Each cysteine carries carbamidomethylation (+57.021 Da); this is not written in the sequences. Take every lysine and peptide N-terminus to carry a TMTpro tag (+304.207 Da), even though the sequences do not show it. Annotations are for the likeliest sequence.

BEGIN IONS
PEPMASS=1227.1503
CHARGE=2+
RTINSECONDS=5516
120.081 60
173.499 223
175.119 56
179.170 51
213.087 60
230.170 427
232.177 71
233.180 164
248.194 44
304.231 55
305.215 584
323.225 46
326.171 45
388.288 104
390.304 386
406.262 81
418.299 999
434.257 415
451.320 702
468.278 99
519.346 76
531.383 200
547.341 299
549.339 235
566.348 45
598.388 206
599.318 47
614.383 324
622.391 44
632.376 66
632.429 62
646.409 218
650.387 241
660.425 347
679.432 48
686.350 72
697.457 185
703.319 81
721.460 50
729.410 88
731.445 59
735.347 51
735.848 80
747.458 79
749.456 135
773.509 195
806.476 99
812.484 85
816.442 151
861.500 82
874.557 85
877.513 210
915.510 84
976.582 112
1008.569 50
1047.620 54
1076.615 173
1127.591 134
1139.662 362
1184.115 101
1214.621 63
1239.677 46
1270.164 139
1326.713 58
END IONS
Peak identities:
305.215  intact tag
390.304  a1
418.299  b1
451.320  y1
531.383  b2
614.383  y2
632.429  a3
660.425  b3
729.410  y3
773.509  b4
816.442  y4
874.557  b5
915.510  y5
1076.615  b7
1127.591  y7
1214.621  y8
1239.677  b8
1326.713  b9
Leading candidate: LLELTSDYSPDVSDYK [0.99]
PTMs: only the fixed ones | Molecular formula: C98[13C]14H175N19[15N]4O37 | Monoisotopic mass: 2452.2870 Da | Precursor error: -0.4 ppm | Bonds covered: 13 of 15 | From protein: Coilin (Coil, A0ABK0LLE4) | Measured neutral mass: 2452.286 Da

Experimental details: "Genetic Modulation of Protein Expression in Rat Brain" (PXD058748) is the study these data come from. Organism(s): Rattus norvegicus. Sample conditions: material: whole brain. Peptides were generated by digestion with trypsin. Mass spectrometer Orbitrap Fusion, fragmentation HCD.